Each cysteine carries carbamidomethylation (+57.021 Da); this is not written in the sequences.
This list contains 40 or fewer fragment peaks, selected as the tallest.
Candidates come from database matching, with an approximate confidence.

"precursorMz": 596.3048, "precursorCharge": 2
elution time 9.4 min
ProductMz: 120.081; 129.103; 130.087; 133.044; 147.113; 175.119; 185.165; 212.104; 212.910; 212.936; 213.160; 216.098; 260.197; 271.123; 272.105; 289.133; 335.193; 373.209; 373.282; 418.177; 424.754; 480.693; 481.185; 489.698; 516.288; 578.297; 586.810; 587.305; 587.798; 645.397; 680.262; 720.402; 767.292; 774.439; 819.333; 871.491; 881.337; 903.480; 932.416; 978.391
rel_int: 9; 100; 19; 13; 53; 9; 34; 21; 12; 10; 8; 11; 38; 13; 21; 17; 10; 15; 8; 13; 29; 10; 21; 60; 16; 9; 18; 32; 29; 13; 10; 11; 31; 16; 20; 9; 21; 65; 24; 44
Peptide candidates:
- CKEENSAILK (confidence 0.99)
Modified residues: only the fixed ones
Calculated mass: 1190.5965 Da
Mass error: -1.2 ppm
Share of listed intensity explained: 55%
Observed mass: 1190.595 Da
What each peak is:
147.113,y1 +K
260.197,y2 +L
373.282,y3 +I
645.397,y6 +NSA
774.439,y7 +E
903.480,y8 +E
516.288,y9 2+ +K
289.133,b2 +CK
418.177,b3 +E
819.333,b7
932.416,b8 +I
129.103,y1-H2O
130.087,y1-NH3
271.123,b2-H2O
272.105,b2-NH3
133.044,a1
587.305,precursor-H2O 2+
587.798,precursor-NH3 2+
Looks chimeric with: VIPNSGCQCR/2 at m/z 595.77, with y1 175.119, b2 213.160, y5 680.262, y6 767.292, y7 881.337, y8 978.391

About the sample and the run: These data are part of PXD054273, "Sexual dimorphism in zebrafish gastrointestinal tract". The sample comes from Danio rerio. Sample details: material: gastrointestinal tract. The sample was digested using trypsin. Fragmentation was carried out by HCD, with Q Exactive HF as the instrument.